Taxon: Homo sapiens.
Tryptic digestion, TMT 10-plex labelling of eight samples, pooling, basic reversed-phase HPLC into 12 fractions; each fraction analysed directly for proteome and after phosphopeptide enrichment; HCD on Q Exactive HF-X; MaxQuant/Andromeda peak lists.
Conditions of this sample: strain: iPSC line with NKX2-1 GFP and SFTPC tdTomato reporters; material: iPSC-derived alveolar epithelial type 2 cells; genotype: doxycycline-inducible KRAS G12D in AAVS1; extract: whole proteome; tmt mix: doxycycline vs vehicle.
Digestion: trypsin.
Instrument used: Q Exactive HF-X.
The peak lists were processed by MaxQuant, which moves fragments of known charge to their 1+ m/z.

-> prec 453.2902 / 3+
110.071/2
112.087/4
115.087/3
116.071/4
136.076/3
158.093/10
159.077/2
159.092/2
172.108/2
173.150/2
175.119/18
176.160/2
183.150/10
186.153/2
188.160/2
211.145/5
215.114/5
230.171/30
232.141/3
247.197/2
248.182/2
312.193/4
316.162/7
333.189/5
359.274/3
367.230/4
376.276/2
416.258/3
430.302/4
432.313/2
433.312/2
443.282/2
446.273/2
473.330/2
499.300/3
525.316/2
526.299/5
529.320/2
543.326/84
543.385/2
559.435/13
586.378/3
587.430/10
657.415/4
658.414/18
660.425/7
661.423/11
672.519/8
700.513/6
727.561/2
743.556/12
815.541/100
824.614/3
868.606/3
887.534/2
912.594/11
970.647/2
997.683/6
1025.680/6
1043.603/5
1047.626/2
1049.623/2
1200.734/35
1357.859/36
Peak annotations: 175.119 y1 +R, 232.141 y2 +G, 333.189 y3 +T, 446.273 y4 +I, 543.326 y5 +P, 587.430 b1 +[TMT6plex]-K[TMT6plex], 700.513 b2 +L, 815.541 b3 +D, 912.594 b4 +P, 1025.680 b5 +I, 158.093 y1-NH3, 215.114 y2-NH3, 316.162 y3-NH3, 525.316 y5-H2O, 526.299 y5-NH3, 559.435 a1, 672.519 a2, 997.683 a5, 1357.859 p, 159.077 internal-TG, 183.150 internal-PI-CO, 211.145 internal-PI, 312.193 internal-PIT, 112.087 R-NH3 immonium, 230.171 tag ion
Potential peptides:
1) [TMT6plex]-K[TMT6plex]LDPITGR - 0.99
PTMs: a TMT 6/10/11-plex tag on the N-terminus and a TMT 6/10/11-plex tag on K1
Calculated mass: 1356.8495 Da
Precursor mass error: -0.5 ppm
Protein: Heterogeneous nuclear ribonucleoprotein D0 (HNRNPD, Q14103)
Taxon: Homo sapiens
Precursor neutral mass: 1356.849 Da
Cleavage: one end was not made by the enzyme
Stretches of unproven order: none